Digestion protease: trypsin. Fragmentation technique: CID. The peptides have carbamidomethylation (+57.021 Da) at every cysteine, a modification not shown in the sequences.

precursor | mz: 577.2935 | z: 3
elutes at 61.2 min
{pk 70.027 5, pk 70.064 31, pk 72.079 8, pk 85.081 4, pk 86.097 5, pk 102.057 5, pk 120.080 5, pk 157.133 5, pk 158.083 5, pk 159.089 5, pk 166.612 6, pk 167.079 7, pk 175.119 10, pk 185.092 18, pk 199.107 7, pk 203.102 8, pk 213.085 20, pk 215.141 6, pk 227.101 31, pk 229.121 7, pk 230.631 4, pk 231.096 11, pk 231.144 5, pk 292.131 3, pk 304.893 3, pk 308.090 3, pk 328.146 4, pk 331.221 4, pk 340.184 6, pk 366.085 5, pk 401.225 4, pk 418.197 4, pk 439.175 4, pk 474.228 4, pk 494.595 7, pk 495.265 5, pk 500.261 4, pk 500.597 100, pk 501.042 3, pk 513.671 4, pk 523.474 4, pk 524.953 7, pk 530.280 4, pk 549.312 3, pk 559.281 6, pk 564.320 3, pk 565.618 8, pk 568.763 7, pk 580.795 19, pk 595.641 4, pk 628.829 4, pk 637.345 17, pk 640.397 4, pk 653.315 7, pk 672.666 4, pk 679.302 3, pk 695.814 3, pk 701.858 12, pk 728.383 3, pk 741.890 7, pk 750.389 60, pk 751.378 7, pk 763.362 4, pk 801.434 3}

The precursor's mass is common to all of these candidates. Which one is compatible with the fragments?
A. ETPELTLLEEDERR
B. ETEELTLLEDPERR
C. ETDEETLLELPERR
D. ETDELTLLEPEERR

Result: A, ETPELTLLEEDERR. Ion matches (b and y): 10 for A, 5 for B, 5 for C and 5 for D.

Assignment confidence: 99%
Explained peaks: 70.064 Imm-P, 86.097 Imm-L/I, 102.057 a1, 175.119 y1, 199.107 int. TP, 203.102 a2, 213.085 b2-H2O, 227.101 int. PE, 230.631 y3 2+, 231.096 b2, 328.146 b3, 331.221 y2, 340.184 int. PEL, 439.175 b4-H2O, 500.597 y12 3+, 530.280 y8 2+, 580.795 y9 2+, 628.829 y10-NH3 2+, 637.345 y10 2+, 653.315 b6-H2O, 701.858 y11 2+, 741.890 y12-NH3 2+, 750.389 y12 2+